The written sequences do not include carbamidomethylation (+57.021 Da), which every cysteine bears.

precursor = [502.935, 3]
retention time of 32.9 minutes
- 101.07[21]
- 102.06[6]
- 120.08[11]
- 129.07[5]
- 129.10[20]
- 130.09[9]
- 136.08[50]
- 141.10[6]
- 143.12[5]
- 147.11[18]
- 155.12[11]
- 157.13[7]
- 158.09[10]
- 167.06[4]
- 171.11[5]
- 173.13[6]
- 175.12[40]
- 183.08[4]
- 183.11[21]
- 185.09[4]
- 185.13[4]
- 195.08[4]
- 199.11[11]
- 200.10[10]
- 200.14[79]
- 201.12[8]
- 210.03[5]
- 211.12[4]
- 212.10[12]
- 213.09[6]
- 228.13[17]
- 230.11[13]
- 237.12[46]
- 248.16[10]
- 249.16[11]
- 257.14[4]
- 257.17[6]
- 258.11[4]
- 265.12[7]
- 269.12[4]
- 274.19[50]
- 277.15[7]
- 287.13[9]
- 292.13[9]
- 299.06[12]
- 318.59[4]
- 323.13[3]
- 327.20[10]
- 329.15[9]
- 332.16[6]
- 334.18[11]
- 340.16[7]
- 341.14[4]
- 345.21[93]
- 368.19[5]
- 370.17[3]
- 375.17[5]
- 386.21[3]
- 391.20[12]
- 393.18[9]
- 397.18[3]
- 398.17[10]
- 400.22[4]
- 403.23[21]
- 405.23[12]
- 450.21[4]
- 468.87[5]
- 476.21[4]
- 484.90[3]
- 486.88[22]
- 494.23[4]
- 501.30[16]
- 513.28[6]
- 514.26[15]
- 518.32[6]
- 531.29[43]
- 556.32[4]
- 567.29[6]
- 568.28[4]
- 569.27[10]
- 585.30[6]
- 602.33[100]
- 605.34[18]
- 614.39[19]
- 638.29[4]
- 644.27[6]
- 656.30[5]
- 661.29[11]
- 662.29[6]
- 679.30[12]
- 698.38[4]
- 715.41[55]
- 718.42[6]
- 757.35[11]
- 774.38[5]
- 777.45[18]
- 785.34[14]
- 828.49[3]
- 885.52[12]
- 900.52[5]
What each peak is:
101.07 imm(Q)
102.06 imm(E)
136.08 imm(Y)
143.12 int(GL-CO)
157.13 int(LA-CO)
158.09 y1-NH3
171.11 int(GL)
175.12 y1
185.13 int(LA)
200.10 int(AQ)
212.10 int(QT-H2O)
230.11 int(QT)
237.12 a2
257.14 y4-H2O^2
258.11 int(QE)
265.12 b2
269.12 int(TQG-H2O)
274.19 y2
287.13 int(TQG)
292.13 int(YQ)
329.15 int(AQE)
375.17 b3-H2O
393.18 b3
400.22 int(TQGL)
403.23 y3
476.21 b4-H2O
494.23 b4
513.28 y4-H2O
514.26 y4-NH3
531.29 y4
585.30 y5-NH3
602.33 y5
661.29 b6-H2O
679.30 b6
698.38 y6-NH3
715.41 y6
774.38 b7-H2O
828.49 y7
885.52 y8
Peptide call: TYQTQGLLAQEVR
Conf.: 99%
Mods: none; Elemental formula: C65H107N19O22; Bonds covered: 11 of 12; Protein: Dynein axonemal heavy chain 1 (DNAH1, Q9P2D7); Protein positions: 768-780; Protein's organism: Homo sapiens; Neutral mass: 1505.783 Da; Stretches of unproven order: T1-Y2

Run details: Taxonomy: Homo sapiens. Conditions of this sample: material: ejaculated spermatozoa. The proteins underwent trypsin digestion. Fragmentation = HCD.